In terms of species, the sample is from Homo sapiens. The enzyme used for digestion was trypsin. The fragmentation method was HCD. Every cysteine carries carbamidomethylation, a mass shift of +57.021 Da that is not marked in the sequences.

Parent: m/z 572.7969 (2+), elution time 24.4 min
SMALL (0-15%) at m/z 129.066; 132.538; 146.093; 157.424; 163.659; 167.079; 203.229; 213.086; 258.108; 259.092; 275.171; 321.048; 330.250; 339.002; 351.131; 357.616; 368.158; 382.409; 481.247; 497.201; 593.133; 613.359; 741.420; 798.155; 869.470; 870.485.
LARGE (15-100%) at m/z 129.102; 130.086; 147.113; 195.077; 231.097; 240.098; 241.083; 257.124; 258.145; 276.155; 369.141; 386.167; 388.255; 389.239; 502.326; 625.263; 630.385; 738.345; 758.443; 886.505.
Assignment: EEQQQLLQ(+0.98)K
Confidence in the match: high
Other candidates: none in contention
PTMs: deamidation on Q8
Monoisotopic mass: 1143.5772 Da
Mass error: +1.8 ppm
Share of listed intensity explained: 84%
Source protein: General transcription and DNA repair factor IIH helicase/translocase subunit XPB (ERCC3, P19447)
Neutral mass: 1143.579 Da
Peak assignments:
| m/z | ion |
|---|---|
| 369.141 | b3-H2O+ |
| 502.326 | y4+ |
| 389.239 | y3+ |
| 147.113 | y1+ |
| 241.083 | b2-H2O+ |
| 258.145 | y2-H2O+ |
| 276.155 | y2+ |
| 630.385 | y5+ |
| 738.345 | b6-H2O+ |
| 625.263 | b5-H2O+ |
| 758.443 | y6+ |
| 130.086 | y1-NH3+ |
| 257.124 | internal-QQ |
| 240.098 | internal-EQ-H2O |
| 886.505 | y7+ |
| 231.097 | a2+ |
| 129.102 | y1-H2O+ |
| 386.167 | internal-EQQ |
| 368.158 | internal-EQQ-H2O |
| 497.201 | b4-H2O+ |
| 741.420 | y6-NH3+ |
| 613.359 | y5-NH3+ |
| 869.470 | y7-NH3+ |
| 258.108 | internal-EQ |
| 259.092 | b2+ |